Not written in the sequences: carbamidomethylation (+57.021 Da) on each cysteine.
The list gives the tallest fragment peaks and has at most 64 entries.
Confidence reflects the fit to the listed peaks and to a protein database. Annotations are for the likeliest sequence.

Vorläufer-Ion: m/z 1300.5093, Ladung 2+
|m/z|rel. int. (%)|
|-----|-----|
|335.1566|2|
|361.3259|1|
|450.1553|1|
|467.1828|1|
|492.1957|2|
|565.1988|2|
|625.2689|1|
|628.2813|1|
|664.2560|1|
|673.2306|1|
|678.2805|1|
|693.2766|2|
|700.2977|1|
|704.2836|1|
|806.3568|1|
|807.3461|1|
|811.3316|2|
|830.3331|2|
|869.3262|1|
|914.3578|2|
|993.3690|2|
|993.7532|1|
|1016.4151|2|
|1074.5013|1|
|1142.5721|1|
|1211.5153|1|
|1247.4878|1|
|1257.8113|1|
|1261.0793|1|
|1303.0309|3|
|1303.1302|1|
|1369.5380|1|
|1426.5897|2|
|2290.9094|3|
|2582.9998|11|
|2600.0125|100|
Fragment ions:
| m/z | ion |
|---|---|
| 565.1988 | y(4) |
| 678.2805 | y(5) +I |
| 806.3568 | y(6) +Q |
| 1369.5380 | y(11) |
| 1426.5897 | y(12) +G |
| 700.2977 | b(6) |
| 811.3316 | b(7)-H2O |
| 869.3262 | b(8)-NH3 |
| 2600.0125 | prec |
Peptide matches:
#1 YFSSNTEGQCGTCTNSQIDDCR (fairly confident)
Modified residues: only the fixed ones | Molecular formula: C101H154N32O43S3 | Intensity explained: 69% | Cleavages seen: 6 of 21 | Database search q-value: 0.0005 | Protein match: Mucin-2 (Muc5b, E9Q5I3) | Taxon: Mus musculus | Observed mass: 2599.004 Da | Residues whose order the peaks leave open: Y1-T6, E7-C10, T12-S16, D19-R22

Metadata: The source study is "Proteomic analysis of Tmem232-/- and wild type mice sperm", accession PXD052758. Sample source (organism): Mus musculus. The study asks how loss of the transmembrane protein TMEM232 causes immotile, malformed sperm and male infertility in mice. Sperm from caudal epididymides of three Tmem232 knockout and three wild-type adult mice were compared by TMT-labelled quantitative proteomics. Sample conditions: material: sperm from caudal epididymis; time: 8 weeks old; multiplexed genotypes: Tmem232 knockout and wild type. The protease used was trypsin. The mass spectrometer was timsTOF Pro. These are deconvoluted peaks, so an ion of higher charge, the precursor included, can appear at its 1+ m/z.